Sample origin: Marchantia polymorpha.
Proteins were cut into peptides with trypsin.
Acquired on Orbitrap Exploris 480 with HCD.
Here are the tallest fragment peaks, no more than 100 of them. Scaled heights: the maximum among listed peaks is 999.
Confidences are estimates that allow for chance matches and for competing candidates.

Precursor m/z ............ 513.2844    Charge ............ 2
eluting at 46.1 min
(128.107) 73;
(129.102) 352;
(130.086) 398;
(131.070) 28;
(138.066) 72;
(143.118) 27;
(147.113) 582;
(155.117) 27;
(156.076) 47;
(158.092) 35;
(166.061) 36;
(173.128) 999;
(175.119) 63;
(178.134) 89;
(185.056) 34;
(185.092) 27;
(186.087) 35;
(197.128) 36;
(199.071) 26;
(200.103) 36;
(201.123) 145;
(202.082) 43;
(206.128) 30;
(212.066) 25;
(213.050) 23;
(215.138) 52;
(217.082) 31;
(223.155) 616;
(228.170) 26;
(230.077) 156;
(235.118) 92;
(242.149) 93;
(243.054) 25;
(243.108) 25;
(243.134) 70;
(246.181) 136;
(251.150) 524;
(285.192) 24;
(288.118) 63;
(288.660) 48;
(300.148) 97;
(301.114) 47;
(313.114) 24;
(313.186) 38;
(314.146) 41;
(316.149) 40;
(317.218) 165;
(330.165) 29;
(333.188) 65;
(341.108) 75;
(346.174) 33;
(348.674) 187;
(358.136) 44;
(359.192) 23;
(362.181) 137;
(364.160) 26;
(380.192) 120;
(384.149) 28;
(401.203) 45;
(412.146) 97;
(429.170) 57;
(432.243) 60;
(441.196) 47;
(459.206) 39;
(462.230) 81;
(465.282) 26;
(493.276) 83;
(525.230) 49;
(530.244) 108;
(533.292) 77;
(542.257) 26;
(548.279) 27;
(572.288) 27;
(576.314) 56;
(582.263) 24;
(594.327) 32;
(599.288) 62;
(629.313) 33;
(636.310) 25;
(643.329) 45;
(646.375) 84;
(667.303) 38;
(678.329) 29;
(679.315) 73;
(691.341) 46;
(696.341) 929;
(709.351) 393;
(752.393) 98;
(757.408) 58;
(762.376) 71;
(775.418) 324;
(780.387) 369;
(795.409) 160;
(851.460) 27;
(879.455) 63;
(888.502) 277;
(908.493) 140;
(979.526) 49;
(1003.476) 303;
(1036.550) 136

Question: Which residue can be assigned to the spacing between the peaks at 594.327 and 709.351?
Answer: With a residue mass of 115.027, aspartate (D) matches the gap of 115.024.

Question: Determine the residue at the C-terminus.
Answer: That is lysine (K).

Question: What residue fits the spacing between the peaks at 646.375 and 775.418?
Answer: Delta = 129.043; match: glutamate (E) (residue mass 129.043).

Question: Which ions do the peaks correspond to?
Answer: y1 = 147.113; y2 = 246.181; y3 = 317.218; y4 = 432.243; y5 = 533.292; y6 = 646.375; y7 = 775.418; y8 = 888.502; b2 = 251.150; b3 = 380.192; b4 = 493.276; b5 = 594.327; b6 = 709.351; b7 = 780.387; b8 = 879.455; y1-H2O = 129.102; y1-NH3 = 130.086; y2-H2O = 228.170; y7-H2O = 757.408; b3-H2O = 362.181; b5-H2O = 576.314; b5-H2O++ = 288.660; b6-H2O = 691.341; b6-H2O++ = 346.174; b7-H2O = 762.376; a2 = 223.155; a4 = 465.282; a7 = 752.393; a8 = 851.460; internal-LT-H2O = 197.128; internal-TD-H2O = 199.071; internal-LT = 215.138; internal-TD = 217.082; internal-LE = 243.134; internal-TDA = 288.118; internal-LTD = 330.165; internal-LTDA = 401.203; internal-ELTD = 459.206

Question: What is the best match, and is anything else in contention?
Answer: {"HLELTDAVK": 0.99}
Likely co-fragmented peptide: TVDNAGALVPHEASR, charge 3, m/z 512.93; its peaks: y1 = 175.119; b2 = 201.123; b3 = 316.149; y3 = 333.188; y4 = 462.230; y5 = 599.288; y6 = 696.341; y7 = 795.409; y8 = 908.493; y9 = 979.526; y10 = 1036.550